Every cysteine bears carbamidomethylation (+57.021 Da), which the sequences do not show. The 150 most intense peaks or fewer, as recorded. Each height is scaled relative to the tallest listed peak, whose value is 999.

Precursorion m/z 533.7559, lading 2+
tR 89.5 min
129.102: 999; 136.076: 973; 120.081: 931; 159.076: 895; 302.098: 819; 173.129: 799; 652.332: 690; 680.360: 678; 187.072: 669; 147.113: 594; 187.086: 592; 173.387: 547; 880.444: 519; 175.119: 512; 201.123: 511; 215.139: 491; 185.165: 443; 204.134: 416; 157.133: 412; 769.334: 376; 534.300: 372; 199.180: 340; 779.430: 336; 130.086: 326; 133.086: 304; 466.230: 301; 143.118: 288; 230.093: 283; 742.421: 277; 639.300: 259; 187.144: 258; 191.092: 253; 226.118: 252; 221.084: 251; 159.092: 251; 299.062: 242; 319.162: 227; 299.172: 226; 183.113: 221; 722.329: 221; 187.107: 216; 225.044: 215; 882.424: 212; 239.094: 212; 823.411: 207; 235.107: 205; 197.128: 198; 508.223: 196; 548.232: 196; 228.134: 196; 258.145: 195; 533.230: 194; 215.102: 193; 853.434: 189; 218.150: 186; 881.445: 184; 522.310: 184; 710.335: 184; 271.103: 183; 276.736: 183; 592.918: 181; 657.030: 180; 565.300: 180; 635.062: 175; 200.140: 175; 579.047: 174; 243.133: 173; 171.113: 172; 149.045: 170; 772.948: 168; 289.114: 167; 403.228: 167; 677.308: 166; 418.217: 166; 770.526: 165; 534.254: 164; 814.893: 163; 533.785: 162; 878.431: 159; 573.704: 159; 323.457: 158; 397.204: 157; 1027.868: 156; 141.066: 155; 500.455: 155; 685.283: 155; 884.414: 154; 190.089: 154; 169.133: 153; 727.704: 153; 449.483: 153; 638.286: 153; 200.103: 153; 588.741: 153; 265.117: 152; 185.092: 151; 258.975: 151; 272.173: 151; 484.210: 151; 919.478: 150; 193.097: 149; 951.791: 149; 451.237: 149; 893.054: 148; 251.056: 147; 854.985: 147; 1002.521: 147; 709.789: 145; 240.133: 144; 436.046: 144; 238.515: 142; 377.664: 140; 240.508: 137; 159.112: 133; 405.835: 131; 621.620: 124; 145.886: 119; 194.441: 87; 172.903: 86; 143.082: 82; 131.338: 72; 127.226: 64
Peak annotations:
147.113  y1
204.134  y2
319.162  y3
466.230  y4
565.300  y5
652.332  y6
880.444  y8
187.072  b2
302.098  b3
129.102  y1-H2O
130.086  y1-NH3
187.107  y2-NH3
484.210  b5-H2O
159.076  a2
120.081  F immonium
881.445  y8 isotope
ID: DADLSVFDGK 0.99
Mods: none | Elemental formula: C46H71N11O18 | Matched intensity: 26% | Neutral mass: 1065.497 Da

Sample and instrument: Sample conditions: organism: human gut microbiota; material: fecal microbes (stool). The proteins had been digested by trypsin. Instrument = Orbitrap Fusion; fragmentation = HCD.